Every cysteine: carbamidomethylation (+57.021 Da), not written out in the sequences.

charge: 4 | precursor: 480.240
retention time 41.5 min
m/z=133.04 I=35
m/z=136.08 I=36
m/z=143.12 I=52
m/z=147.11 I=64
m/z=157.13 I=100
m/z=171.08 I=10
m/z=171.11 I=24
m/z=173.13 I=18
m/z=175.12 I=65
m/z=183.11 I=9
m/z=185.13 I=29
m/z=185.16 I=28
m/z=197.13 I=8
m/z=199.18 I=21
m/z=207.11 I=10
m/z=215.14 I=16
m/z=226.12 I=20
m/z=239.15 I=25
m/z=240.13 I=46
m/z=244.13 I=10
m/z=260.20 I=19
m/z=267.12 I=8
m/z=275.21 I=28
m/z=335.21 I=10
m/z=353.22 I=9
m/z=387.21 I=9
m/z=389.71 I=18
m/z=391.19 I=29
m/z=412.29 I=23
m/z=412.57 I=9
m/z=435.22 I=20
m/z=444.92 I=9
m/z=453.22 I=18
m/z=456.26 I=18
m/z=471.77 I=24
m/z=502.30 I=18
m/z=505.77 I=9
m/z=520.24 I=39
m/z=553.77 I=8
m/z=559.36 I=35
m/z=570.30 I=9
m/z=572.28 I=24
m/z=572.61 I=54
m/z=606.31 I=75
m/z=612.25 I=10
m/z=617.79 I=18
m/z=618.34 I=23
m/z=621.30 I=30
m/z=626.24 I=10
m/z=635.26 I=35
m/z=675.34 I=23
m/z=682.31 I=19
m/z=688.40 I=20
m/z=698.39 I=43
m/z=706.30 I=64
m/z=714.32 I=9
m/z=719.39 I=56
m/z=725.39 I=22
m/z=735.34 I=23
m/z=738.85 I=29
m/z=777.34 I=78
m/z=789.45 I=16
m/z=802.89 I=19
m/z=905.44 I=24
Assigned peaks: 157.13 [a2], 175.12 [y1], 185.13 [b2], 391.19 [y3], 453.22 [y8++], 520.24 [y4], 617.79 [y11++], 635.26 [y5], 682.31 [y12++], 706.30 [y6], 738.85 [y13++], 777.34 [y7], 802.89 [y14++], 905.44 [y8]
Top candidate: ALQ(deam)KLEEAEKAADESER
Probability: 0.95
Monoisotopic mass: 1916.9327 Da | Neutral mass: 1916.931 Da | Order not fixed by the main ion series: A1-L2, E7-E9, S15-E16

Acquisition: Taxonomy: Homo sapiens. Sample conditions: material: saphenous vein tissue; clinical group: varicose vein; extract: 4 M guanidine hydrochloride extract. Fragmentation method: HCD.